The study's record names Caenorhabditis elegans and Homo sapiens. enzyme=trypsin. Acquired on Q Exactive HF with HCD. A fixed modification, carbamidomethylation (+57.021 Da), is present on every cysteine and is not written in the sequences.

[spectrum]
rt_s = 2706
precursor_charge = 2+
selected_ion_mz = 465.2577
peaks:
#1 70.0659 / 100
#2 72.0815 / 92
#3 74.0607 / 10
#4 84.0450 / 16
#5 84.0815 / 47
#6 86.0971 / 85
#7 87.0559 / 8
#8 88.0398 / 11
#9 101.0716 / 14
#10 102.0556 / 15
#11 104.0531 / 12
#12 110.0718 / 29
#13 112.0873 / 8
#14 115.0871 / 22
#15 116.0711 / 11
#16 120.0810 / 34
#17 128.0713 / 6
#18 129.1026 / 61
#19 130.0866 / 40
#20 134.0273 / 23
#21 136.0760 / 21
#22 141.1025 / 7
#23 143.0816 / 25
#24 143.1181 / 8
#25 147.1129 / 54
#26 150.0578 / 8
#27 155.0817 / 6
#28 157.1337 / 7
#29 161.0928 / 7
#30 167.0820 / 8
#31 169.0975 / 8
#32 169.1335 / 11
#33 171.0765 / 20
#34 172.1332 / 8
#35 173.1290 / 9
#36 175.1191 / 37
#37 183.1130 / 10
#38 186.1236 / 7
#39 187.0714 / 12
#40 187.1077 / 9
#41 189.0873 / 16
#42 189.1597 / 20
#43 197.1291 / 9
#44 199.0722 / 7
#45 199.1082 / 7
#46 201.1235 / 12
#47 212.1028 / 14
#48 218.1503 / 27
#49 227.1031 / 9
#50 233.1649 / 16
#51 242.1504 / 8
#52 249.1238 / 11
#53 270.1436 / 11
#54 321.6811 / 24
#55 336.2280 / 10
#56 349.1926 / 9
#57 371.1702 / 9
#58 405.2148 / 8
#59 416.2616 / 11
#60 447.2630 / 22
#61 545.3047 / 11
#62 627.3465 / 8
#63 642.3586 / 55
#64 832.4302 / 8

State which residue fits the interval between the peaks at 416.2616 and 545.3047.
Measured gap 129.0431 versus residue mass 129.0426: a match to glutamate (E).

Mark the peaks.
175.1191 y1 +R | 416.2616 y3 +IQ | 545.3047 y4 +E | 642.3586 y5 +P | 321.6811 y5++ | 189.0873 b2 +ST | 171.0765 b2-H2O | 270.1436 b3-H2O | 161.0928 a2 | 70.0659 Imm-P | 72.0815 Imm-V | 74.0607 Imm-T | 84.0450 Imm-E-H2O | 86.0971 Imm-L/I | 101.0716 Imm-Q | 102.0556 Imm-E | 112.0873 Imm-R-NH3

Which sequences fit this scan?
STVPEIQR (near certain, 99%)

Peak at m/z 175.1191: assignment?
Assignment for m/z 175.1191: y1, i.e. the last residue (R), charge 1+.